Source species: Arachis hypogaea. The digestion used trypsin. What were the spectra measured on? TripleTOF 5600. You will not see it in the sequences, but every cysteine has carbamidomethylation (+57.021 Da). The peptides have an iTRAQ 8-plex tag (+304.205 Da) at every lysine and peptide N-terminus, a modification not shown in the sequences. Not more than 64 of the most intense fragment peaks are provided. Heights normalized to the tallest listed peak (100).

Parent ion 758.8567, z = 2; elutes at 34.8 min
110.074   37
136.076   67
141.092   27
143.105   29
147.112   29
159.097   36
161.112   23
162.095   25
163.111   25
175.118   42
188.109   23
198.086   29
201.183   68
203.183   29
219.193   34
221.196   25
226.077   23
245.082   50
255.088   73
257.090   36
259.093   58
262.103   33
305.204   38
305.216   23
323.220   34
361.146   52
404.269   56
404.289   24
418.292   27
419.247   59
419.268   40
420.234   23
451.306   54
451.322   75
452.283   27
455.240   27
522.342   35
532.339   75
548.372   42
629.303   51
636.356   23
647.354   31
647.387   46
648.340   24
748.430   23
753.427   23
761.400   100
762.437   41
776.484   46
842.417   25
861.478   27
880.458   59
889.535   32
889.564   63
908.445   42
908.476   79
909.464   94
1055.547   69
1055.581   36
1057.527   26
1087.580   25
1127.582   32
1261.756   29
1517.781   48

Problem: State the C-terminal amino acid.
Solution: It is glutamate (E).

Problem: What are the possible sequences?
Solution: NIDNFFAENE
Match confidence: 99%

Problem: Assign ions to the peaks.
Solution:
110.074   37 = ?
136.076   67 = ?
141.092   27 = ?
143.105   29 = ?
147.112   29 = ?
159.097   36 = ?
161.112   23 = ?
162.095   25 = ?
163.111   25 = ?
175.118   42 = ?
188.109   23 = ?
198.086   29 = ?
201.183   68 = ?
203.183   29 = ?
219.193   34 = ?
221.196   25 = ?
226.077   23 = ?
245.082   50 = ?
255.088   73 = ?
257.090   36 = ?
259.093   58 = ?
262.103   33 = y2
305.204   38 = ?
305.216   23 = ?
323.220   34 = ?
361.146   52 = ?
404.269   56 = ?
404.289   24 = ?
418.292   27 = ?
419.247   59 = b1
419.268   40 = ?
420.234   23 = ?
451.306   54 = ?
451.322   75 = ?
452.283   27 = ?
455.240   27 = ?
522.342   35 = ?
532.339   75 = b2
548.372   42 = ?
629.303   51 = ?
636.356   23 = ?
647.354   31 = b3
647.387   46 = ?
648.340   24 = ?
748.430   23 = ?
753.427   23 = ?
761.400   100 = b4
762.437   41 = ?
776.484   46 = ?
842.417   25 = ?
861.478   27 = ?
880.458   59 = ?
889.535   32 = ?
889.564   63 = ?
908.445   42 = ?
908.476   79 = b5
909.464   94 = ?
1055.547   69 = b6
1055.581   36 = ?
1057.527   26 = ?
1087.580   25 = ?
1127.582   32 = ?
1261.756   29 = ?
1517.781   48 = ?

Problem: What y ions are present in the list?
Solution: y2.

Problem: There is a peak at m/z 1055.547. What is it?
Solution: Ion: b6. m/z: 1055.547. Corresponds to the first 6 residues (NIDNFF), charge 1+.

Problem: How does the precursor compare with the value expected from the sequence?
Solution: The theoretical m/z is 758.8647, which gives an error of -10.5 ppm.